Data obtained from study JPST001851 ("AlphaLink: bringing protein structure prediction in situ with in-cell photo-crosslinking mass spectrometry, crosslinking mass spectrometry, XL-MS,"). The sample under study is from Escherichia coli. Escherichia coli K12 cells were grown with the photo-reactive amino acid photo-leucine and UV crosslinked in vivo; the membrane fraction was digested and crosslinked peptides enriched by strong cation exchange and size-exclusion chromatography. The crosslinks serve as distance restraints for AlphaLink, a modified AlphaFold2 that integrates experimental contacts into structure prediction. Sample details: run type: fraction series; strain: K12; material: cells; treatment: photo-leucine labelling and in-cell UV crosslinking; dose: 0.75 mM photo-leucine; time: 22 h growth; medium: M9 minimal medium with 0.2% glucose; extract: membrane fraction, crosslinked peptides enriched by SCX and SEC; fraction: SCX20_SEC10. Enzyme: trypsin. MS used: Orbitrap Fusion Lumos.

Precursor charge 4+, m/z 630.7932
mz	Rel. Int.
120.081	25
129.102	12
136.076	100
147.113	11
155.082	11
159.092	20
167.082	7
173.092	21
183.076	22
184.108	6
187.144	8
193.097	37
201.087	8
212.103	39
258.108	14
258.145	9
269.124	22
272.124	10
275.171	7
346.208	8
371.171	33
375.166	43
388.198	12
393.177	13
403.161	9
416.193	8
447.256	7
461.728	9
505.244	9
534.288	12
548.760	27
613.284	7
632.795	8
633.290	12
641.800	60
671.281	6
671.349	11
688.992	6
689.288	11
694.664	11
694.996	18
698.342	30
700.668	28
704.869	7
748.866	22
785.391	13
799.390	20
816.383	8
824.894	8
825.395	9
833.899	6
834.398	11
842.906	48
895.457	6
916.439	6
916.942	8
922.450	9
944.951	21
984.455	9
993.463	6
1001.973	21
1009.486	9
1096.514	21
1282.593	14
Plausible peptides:
  EAGYPNGFSTTLWSSHNHSTAQK (0.99)
Modified residues: none
Formula: C110H158N32O37
Precursor error: -1.1 ppm
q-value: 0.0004
Protein: Glutathione-binding protein GsiB (gsiB, Q8X6V9)
Organism: Escherichia coli
Precursor neutral mass: 2519.144 Da
Ions assigned: [(136.076, "Y immonium"), (641.800, "y11++"), (842.906, "y15++"), (375.166, "internal YPN"), (212.103, "internal PN"), (698.342, "y12++"), (700.668, "y19+++"), (548.760, "y10++"), (120.081, "F immonium"), (269.124, "internal PNG"), (748.866, "y13++"), (183.076, "b2-H2O+"), (1096.514, "y10+"), (1001.973, "y18++"), (944.951, "y17++"), (173.092, "a2+"), (799.390, "y14++"), (159.092, "W immonium"), (258.108, "b3+"), (1282.593, "y11+"), (393.177, "internal GFST"), (785.391, "y7+"), (534.288, "y5+"), (129.102, "y1-H2O+"), (633.290, "y11-NH3++"), (834.398, "y15-NH3++"), (689.288, "b7+"), (671.349, "y6+"), (147.113, "y1+"), (403.161, "b4-H2O+"), (461.728, "y8++"), (1009.486, "y9+"), (505.244, "y9++"), (258.145, "y2-NH3+"), (922.450, "y8+"), (346.208, "y3+"), (201.087, "b2+"), (916.942, "y16++ M+1"), (632.795, "y11-H2O++"), (416.193, "internal PNGF"), (447.256, "y4+"), (275.171, "y2+"), (184.108, "internal PN-CO"), (671.281, "b7-H2O+"), (916.439, "y16++"), (833.899, "y15-H2O++"), (993.463, "y18-NH3++")]